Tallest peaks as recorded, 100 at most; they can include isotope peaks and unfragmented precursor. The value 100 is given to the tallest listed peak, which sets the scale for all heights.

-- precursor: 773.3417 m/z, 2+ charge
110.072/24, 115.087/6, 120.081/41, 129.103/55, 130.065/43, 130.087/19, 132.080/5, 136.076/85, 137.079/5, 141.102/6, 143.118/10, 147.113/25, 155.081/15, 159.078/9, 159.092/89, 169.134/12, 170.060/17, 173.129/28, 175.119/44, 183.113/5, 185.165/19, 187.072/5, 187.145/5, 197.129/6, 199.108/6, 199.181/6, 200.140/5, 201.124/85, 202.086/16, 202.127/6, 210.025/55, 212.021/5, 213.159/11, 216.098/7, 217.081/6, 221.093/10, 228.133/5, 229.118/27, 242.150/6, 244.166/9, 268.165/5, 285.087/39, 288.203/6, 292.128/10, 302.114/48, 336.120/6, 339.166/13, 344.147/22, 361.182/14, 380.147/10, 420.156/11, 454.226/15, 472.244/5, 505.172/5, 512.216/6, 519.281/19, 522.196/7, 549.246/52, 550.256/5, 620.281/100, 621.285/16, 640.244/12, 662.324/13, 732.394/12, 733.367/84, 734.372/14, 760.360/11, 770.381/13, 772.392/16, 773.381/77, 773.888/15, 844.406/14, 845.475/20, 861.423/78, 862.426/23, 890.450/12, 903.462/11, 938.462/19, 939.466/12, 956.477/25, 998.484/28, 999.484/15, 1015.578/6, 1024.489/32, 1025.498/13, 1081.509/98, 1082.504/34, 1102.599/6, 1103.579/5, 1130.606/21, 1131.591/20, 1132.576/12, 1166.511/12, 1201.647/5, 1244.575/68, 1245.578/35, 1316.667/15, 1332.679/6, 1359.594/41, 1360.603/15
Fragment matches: y1+ +R 175.12, y3+ +AN[Deamidated] 361.18, y5+ +GM 549.25, y6+ +A 620.28, y7+ +I 733.37, y8+ +Q 861.42, y9+ +Y 1024.49, y10+ +G 1081.51, y11+ +Y 1244.58, y12+ +D 1359.59, b2+ +WD 302.11, b4+ +YG 522.20, y8-NH3+ 844.41, int AN[Deamidated]-CO 159.08, int AN[Deamidated] 187.07, int YG 221.09, int QI 242.15, int YQ 292.13, int DYG 336.12, int YGYQ 512.22, Y immonium 136.08, W immonium 159.09, Y immonium isotope 137.08, y6+ isotope 621.29, y7+ isotope 734.37, y8+ isotope 862.43, y9+ isotope 1025.50, y10+ isotope 1082.50, y11+ isotope 1245.58, y12+ isotope 1360.60
Sequences that fit: {"WDYGYQIAGMAN[Deamidated]R": "very high, 99%"}
Modified residues: deamidation on N12 | Molecular formula: C69H96N18O21S | Monoisotopic mass: 1544.6718 Da | Taxon: Homo sapiens | Precursor neutral mass: 1544.669 Da | Order not shown by the fragments: G9-M10, A11-N12
Probable co-eluting peptide: DIDANGILNVSAVDK/2 at m/z 772.40, with y1+ 147.11, b2+ 229.12, b3+ 344.15, y5+ 519.28, y8+ 845.48, y10+ 1015.58

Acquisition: The sample originates from Homo sapiens. Sample details: material: lung tissue; clinical group: lung adenocarcinoma tumor; method: nanoLC-MS/MS, Q Exactive Plus, data-dependent, label-free. Fragmentation = HCD.